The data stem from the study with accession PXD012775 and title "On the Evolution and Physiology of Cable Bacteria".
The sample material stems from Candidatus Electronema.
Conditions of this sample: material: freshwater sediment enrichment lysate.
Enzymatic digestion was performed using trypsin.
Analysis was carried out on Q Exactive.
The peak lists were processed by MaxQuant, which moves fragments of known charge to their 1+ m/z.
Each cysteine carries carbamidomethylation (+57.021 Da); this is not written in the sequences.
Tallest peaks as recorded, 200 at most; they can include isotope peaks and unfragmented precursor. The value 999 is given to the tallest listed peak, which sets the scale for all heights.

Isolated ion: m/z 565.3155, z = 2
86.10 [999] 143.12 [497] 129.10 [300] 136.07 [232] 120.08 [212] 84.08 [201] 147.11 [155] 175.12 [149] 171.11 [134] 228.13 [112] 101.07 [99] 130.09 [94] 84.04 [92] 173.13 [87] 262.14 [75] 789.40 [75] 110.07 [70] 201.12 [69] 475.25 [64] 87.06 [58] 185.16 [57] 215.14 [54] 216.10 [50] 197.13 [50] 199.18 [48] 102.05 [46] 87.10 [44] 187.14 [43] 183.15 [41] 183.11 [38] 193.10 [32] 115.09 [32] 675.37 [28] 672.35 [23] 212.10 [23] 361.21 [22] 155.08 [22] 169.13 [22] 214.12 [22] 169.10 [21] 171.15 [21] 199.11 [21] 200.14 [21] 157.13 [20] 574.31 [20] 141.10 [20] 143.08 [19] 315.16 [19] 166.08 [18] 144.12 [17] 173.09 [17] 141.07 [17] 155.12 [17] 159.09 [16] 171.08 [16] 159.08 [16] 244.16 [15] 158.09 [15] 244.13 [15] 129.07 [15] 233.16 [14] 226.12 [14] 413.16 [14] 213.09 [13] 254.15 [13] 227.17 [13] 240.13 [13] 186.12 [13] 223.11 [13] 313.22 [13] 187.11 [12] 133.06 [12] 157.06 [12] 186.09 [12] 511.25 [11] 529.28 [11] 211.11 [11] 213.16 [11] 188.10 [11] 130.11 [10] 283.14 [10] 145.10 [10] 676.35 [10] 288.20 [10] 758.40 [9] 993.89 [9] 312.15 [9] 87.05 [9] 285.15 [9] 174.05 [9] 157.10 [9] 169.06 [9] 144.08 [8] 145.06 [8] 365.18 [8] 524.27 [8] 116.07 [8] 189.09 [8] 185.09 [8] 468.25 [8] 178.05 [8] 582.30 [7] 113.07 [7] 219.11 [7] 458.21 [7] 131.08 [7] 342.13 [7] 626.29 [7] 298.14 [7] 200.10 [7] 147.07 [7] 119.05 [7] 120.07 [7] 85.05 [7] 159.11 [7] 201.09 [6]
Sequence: GIGLNTVNVDK
Est. probability: 99%
Mods: none; Calculated mass: 1128.6139 Da; Mass error: +2.3 ppm; Explained intensity: 61%; Bond coverage: 9 of 10; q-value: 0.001; Order not shown by the fragments: G1-I2
Annotation: 147.11 -> y1, 262.14 -> y2, 361.21 -> y3, 475.25 -> y4, 574.31 -> y5, 675.37 -> y6, 789.40 -> y7, 171.11 -> b2, 228.13 -> b3, 129.10 -> y1-H2O, 130.09 -> y1-NH3, 244.13 -> y2-H2O, 143.12 -> a2, 200.14 -> a3, 173.13 -> internal-TV-CO, 183.11 -> internal-TV-H2O, 186.12 -> internal-VN-CO, 188.10 -> internal-NT-CO, 201.12 -> internal-TV, 214.12 -> internal-VN, 216.10 -> internal-NT, 285.15 -> internal-GLN, 315.16 -> internal-NTV, 84.08 -> imm K-NH3, 86.10 -> imm L/I, 87.06 -> imm N, 87.10 -> imm L/I iso1, 130.11 -> y1-H2O iso1, 144.12 -> a2 iso1